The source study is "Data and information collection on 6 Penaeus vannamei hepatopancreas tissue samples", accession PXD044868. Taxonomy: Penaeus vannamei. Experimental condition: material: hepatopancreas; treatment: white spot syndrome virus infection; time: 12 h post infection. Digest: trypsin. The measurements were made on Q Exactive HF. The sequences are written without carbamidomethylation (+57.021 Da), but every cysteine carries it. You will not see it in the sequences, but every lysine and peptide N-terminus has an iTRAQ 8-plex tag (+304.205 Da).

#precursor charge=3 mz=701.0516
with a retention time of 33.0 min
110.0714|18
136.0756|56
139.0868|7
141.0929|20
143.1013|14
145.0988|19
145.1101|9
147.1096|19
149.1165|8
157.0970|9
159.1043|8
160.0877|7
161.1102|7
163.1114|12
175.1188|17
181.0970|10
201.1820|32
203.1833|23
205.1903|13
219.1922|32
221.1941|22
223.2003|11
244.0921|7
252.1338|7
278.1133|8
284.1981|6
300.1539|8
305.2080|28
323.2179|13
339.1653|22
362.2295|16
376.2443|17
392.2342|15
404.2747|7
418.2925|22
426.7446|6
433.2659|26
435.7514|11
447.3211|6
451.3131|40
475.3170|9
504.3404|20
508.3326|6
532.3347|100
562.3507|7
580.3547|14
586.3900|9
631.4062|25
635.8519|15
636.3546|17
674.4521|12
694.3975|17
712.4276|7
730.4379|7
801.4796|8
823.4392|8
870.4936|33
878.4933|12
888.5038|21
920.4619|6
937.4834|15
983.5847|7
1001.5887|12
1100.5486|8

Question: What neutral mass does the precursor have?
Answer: It comes to 2100.133 Da, via (m/z − 1.00728) × 3.

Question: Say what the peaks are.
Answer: y1 +K = 451.31; y2 +E = 580.35; y3 +N = 694.40; y4 +E = 823.44; y5 +N = 937.48; y6 +Y = 1100.55; b1 +A = 376.24; b2 +G = 433.27; b3 +V = 532.33; b5 +PT = 730.44; b6 +A = 801.48; b7 +S = 888.50; b8 +L = 1001.59; y2-H2O = 562.35; y5-NH3 = 920.46; b5-H2O = 712.43; b7-H2O = 870.49; b8-H2O = 983.58; a3 = 504.34; GV internal = 157.10; NE internal = 244.09; YN internal = 278.11; imm Y = 136.08; whole tag = 305.21

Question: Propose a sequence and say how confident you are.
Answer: AGVPTASLYNENEK (near certain)

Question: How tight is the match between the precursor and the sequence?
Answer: Calculation gives m/z 701.0510, hence an error of +0.8 ppm.

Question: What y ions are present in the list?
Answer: y1, y2, y3, y4, y5 and y6.

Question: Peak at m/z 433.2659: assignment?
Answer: m/z 433.2659 corresponds to b2, i.e. the first 2 residues (AG), charge 1+.

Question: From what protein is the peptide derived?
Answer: Carboxypeptidase Q (C7M84_003983, A0A3R7MAF5), residues 445 to 458.